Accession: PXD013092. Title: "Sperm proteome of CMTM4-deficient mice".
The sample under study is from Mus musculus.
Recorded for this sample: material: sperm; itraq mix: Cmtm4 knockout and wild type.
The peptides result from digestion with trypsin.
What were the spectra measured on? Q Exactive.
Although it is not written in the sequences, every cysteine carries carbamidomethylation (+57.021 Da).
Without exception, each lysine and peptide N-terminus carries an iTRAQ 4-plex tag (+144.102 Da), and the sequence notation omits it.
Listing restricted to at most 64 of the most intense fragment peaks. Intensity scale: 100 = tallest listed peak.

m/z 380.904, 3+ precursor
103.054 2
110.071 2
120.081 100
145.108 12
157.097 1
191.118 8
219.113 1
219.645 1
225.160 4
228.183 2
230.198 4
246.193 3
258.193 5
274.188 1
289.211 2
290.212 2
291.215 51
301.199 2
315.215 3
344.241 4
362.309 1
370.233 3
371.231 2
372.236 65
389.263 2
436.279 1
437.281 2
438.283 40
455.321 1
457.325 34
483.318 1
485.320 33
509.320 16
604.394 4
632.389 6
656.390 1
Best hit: IGGIFAFK
How sure: 0.99
Not ruled out: none
Modified residues: only the fixed ones
Molecular formula: C51[13C]6H89N11[15N]2O11
Share of listed intensity explained: 92%
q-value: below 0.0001
Species: Mus musculus
Neutral mass: 1139.690 Da
Residues whose order the peaks leave open: none
Annotated peaks: 120.081 = imm F; 145.108 = cleaved tag; 191.118 = internal FA-CO; 219.113 = internal FA; 219.645 = y2++; 230.198 = a1+; 258.193 = b1+; 274.188 = y1-NH3+; 291.215 = y1+; 315.215 = b2+; 344.241 = a3+; 372.236 = b3+; 438.283 = y2+; 457.325 = a4+; 485.320 = b4+; 509.320 = y3+; 604.394 = a5+; 632.389 = b5+; 656.390 = y4+